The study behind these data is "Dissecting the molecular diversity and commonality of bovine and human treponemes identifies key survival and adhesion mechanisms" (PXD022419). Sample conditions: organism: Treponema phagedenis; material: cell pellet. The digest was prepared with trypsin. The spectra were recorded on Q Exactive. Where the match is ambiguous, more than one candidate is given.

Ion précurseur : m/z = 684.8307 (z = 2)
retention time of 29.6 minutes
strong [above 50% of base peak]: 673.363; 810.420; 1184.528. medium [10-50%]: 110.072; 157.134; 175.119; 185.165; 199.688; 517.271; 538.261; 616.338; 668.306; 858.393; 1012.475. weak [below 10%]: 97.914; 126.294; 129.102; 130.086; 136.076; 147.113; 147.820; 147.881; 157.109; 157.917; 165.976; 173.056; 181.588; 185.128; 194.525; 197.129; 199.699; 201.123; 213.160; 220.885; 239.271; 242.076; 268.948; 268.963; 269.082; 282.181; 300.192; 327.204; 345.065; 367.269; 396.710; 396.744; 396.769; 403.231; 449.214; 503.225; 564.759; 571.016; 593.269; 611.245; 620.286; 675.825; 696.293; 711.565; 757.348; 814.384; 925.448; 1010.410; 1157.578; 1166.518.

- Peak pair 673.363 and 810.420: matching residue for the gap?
  A residue mass of 137.059, that of histidine (H), matches the observed gap of 137.057.

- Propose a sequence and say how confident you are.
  {"AIGDSDHGVNLDR": 0.99}

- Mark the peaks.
  110.072: imm. H
157.109: y1-H2O
157.134: a2
173.056: int GD
175.119: y1
185.128: b2
327.204: int VNL
396.710: y7-H2O++
403.231: y3
517.271: y4
616.338: y5
673.363: y6
675.825: p-H2O++
696.293: b7
810.420: y7
925.448: y8
1012.475: y9
1166.518: y11-H2O
1184.528: y11
Likely also present: LVSLVTHEENTK, charge 2, m/z 685.37; its peaks: y1 147.113, b2 213.160, b3 300.192, y5 620.286, y6 757.348, y7 858.393, y10 1157.578